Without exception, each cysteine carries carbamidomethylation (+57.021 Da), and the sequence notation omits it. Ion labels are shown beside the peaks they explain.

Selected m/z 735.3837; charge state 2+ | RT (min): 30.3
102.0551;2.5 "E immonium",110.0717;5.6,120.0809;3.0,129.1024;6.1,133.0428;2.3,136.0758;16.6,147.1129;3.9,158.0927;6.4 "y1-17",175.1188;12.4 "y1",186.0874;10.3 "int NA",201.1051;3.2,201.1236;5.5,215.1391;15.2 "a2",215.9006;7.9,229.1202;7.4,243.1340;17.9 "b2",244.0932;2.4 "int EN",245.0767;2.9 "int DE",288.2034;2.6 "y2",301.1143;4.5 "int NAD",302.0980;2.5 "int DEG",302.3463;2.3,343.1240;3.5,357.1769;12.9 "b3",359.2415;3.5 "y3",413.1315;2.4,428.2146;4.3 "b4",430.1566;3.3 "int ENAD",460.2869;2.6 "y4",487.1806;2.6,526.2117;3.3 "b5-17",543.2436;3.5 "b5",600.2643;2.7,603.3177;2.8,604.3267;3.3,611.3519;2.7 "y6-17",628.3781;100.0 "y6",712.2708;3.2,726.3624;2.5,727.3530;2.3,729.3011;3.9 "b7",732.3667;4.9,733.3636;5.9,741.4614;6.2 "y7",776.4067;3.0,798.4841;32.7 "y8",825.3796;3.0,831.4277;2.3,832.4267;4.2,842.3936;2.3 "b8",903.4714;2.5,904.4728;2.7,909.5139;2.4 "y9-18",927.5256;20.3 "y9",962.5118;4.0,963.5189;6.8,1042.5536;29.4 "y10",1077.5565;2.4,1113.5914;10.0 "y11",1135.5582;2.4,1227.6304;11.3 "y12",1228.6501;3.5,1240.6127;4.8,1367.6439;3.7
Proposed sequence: LENADEGIPATAIR
Certainty: 99%
Monoisotopic mass: 1468.7522 Da
Matched intensity: 70%
Backbone bonds with an ion: 11 of 13
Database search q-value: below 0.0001
Organism: Giardia duodenalis
Order not shown by the fragments: L1-E2, P9-A10

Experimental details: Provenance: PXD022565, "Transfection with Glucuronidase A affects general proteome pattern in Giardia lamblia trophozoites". The origin of the sample is Giardia duodenalis assemblage B. The sample: strain: WBC6; material: trophozoites; genotype: wild type (untransfected); medium: modified TYI-S-33. Digestion protease: trypsin. Spectra were acquired by HCD fragmentation; the instrument was Q Exactive HF.